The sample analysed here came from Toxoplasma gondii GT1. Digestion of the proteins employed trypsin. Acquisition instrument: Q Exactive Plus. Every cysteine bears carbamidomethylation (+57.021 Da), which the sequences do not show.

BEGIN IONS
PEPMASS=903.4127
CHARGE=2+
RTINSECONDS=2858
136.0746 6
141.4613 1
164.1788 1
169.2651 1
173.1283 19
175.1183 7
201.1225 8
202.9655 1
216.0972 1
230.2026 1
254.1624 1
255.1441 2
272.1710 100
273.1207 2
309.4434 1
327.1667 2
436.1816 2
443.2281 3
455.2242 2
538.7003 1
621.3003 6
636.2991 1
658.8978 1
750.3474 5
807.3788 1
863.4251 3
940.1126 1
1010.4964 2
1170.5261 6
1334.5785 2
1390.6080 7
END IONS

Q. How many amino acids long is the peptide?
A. It has 16 residues.

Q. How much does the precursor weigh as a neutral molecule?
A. The calculation (m/z − 1.00728) × 2 returns 1804.811 Da.

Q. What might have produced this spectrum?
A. TVSGAGYCFLEYADPR
How sure: confident, 99%

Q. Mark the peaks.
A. 136.0746 Imm-Y | 173.1283 a2 | 175.1183 y1 | 201.1225 b2 | 216.0972 SGA internal | 254.1624 y2-H2O | 255.1441 y2-NH3 | 272.1710 y2 | 273.1207 SGAG internal | 327.1667 b4-H2O | 455.2242 b6-H2O | 621.3003 y5 | 636.2991 b7 | 750.3474 y6 | 863.4251 y7 | 1010.4964 y8 | 1170.5261 y9 | 1390.6080 y11

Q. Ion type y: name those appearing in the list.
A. y1, y2, y5, y6, y7, y8, y9 and y11.

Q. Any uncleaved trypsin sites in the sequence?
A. Missed sites: 0.

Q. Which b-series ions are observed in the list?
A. b2 and b7.

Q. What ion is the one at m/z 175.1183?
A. You are looking at y1 at m/z 175.1183, which corresponds to the last residue (R), charge 1+.